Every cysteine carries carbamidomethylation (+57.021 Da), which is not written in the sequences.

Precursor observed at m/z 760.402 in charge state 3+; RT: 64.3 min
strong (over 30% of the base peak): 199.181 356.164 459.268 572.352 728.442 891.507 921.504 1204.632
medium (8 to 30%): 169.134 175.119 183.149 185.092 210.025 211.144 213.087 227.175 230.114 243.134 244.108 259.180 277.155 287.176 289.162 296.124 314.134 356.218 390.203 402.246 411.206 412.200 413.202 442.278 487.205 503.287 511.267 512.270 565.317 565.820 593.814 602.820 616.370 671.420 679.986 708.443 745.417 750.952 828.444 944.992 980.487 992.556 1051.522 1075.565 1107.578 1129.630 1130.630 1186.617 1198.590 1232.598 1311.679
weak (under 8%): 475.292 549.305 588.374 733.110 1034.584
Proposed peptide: LLEFLETTQPDTYGVLGINR - 99%
Mods: none
Molecular formula: C103H163N25O33
Theoretical neutral mass: 2278.1845 Da
Explained intensity: 60%
Bonds covered: 16 of 19
Taxon: Synechocystis sp.
Precursor neutral mass: 2278.184 Da
Residues the ladder does not order: T7-Q9
Fragment assignments:
  459.268 y4
  728.442 y7
  1204.632 y11
  572.352 y5
  891.507 y8
  199.181 a2
  992.556 y9
  227.175 b2
  314.134 internal PDT
  213.087 internal PD
  390.203 internal LEF
  671.420 y6
  356.218 b3
  503.287 b4
  296.124 internal PDT-H2O
  1186.617 y11-H2O
  593.814 y11-H2O^2+
  602.820 y11^2+
  243.134 internal LE
  289.162 y2
  185.092 internal PD-CO
  616.370 b5
  745.417 b6
  175.119 y1
  1075.565 b9
  1107.578 y10
  402.246 y3
  828.444 b7-H2O
  230.114 internal TQ
  475.292 a4
  588.374 a5

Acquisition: Organism of origin: Synechocystis sp. PCC 6803 substr. GT-I. The sample: strain: PCC 6803 substrain GT-I; material: cells; medium: BG-11; setting: turbidostat photobioreactor, artificial day-night light regime, 7% CO2. The protease used was trypsin. MS2 spectra: HCD, acquired on Q Exactive HF.